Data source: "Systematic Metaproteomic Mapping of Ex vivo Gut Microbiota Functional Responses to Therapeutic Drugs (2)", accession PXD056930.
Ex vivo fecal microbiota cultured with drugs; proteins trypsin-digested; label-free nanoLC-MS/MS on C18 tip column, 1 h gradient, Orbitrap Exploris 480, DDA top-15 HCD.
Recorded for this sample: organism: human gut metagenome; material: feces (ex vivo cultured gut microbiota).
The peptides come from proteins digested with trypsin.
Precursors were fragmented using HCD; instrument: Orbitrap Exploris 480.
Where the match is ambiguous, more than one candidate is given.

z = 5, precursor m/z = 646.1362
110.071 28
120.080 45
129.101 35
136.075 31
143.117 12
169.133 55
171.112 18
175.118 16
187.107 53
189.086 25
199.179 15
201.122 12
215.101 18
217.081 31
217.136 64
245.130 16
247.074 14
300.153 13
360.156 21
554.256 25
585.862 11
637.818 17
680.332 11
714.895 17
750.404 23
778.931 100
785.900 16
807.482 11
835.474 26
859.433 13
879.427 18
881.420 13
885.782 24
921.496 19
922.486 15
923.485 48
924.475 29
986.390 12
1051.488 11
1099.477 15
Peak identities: y10++ at 585.862, y12++ +EE at 714.895, y14++ +GA at 778.931, y15++ +I at 835.474, y17++ +GD at 921.496, y24+++ at 885.782, y25+++ +L at 923.485, b2 +IM at 245.130, b3 +D at 360.156, y1-H2O at 129.101, a2 at 217.136, imm H at 110.071
Leading candidate: IMDVLGRPIDDC[Carbamidomethyl]GDIGAEEVRPIHRPAPK
Probability correct: 0.90
Next best: none in contention
Chemical formula: C138H228N42O43S2
Mass error: +1.8 ppm
Cleavages seen: 9 of 28
Order not shown by the fragments: I1-M2, G6-C12, G13-D14, G16-A17, V20-K29